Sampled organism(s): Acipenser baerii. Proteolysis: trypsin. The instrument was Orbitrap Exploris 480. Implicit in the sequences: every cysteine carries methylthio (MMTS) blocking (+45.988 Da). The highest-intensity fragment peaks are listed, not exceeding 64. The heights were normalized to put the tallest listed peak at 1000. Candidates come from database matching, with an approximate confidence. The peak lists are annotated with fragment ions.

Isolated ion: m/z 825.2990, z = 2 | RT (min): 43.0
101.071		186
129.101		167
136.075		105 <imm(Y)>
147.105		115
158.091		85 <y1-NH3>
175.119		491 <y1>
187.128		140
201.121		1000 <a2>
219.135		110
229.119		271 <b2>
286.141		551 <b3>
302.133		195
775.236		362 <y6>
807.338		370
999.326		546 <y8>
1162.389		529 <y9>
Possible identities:
1. DIGMAYSHTCSNCR, 90%
Monoisotopic mass: 1648.5925 Da; Precursor neutral mass: 1648.583 Da; Peptide ends: one end was not made by the enzyme; Order not fixed by the main ion series: D1-I2, M4-A5, S7-H8, T9-C13